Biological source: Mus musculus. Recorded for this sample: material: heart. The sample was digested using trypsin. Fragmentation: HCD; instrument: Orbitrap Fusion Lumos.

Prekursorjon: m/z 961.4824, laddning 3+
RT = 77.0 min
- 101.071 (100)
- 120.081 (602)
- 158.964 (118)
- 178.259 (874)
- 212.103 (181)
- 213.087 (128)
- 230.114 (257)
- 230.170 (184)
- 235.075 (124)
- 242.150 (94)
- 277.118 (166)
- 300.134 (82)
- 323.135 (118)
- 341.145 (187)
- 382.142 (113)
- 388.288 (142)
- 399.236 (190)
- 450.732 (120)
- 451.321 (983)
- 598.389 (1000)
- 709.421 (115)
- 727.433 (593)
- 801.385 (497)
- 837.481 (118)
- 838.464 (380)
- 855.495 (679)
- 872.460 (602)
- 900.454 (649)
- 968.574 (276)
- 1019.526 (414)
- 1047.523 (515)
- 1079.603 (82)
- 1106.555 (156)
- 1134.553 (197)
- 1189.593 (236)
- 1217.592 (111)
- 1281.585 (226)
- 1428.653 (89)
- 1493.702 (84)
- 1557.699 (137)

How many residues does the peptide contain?
22 amino acid residues.

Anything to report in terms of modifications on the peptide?
Yes: oxidation on M12 and a TMTpro tag on K22.

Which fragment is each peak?
101.071 = Q immonium, 120.081 = F immonium, 212.103 = internal QT-H2O, 230.114 = internal QT, 235.075 = internal SM(+15.99), 242.150 = internal QI, 277.118 = internal FE, 382.142 = internal FSM(+15.99), 399.236 = b3+, 450.732 = b9++, 451.321 = y1+, 598.389 = y2+, 709.421 = y3-H2O+, 727.433 = y3+, 801.385 = b8+, 837.481 = y4-H2O+, 838.464 = y4-NH3+, 855.495 = y4+, 872.460 = a9+, 900.454 = b9+, 968.574 = y5+, 1019.526 = a10+, 1047.523 = b10+, 1079.603 = y6-NH3+, 1106.555 = a11+, 1134.553 = b11+, 1217.592 = b12-CH4SO+, 1281.585 = b12+, 1428.653 = b13+, 1493.702 = b14-CH4SO+, 1557.699 = b14+

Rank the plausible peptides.
RIEGGSSNVFSM(+15.99)FEQTQIQEFK(+304.21)
Probability: 0.99
Runners-up: none

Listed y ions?
y1, y2, y3, y4 and y5.